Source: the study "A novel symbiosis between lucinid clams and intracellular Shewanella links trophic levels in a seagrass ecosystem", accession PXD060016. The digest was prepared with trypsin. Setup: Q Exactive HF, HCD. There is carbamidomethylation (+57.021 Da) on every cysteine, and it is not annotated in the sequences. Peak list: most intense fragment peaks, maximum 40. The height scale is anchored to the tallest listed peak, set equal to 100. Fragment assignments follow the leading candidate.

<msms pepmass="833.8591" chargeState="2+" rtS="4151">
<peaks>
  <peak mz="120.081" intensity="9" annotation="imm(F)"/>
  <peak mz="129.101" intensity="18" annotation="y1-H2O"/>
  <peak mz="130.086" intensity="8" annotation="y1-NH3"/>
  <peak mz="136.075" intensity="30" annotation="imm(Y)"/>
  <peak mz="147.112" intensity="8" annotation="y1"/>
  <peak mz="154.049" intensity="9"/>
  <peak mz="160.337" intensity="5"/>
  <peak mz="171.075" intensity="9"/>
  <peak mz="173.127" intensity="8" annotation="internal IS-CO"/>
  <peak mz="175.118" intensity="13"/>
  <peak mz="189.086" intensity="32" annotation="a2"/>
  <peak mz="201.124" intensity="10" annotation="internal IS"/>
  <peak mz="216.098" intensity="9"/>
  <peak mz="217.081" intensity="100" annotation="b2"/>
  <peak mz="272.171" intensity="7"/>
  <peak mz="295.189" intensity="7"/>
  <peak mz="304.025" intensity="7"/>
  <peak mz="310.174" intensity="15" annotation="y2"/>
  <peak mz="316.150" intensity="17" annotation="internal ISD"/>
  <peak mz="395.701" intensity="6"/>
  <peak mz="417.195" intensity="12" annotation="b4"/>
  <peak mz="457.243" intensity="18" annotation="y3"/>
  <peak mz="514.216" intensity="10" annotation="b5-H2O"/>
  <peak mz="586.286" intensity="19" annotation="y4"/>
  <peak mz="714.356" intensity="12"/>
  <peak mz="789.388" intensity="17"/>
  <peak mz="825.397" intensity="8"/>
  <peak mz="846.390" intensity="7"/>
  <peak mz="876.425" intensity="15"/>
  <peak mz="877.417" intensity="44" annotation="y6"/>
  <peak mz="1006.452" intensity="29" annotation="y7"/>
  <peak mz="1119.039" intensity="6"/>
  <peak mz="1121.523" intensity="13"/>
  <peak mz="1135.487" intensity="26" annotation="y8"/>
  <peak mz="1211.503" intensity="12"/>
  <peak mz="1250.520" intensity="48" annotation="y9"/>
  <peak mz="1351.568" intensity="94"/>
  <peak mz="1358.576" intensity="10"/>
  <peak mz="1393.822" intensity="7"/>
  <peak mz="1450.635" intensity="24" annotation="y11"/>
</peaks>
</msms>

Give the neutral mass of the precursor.
1665.704 Da = 2 × (m/z − 1.00728).

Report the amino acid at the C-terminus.
The residue is lysine (K).

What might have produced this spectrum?
SEISDEEYQEFYK
ID confidence: near certain, 99%

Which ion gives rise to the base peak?
You are looking at b2 at m/z 217.081, which corresponds to the first 2 residues (SE), charge 1+.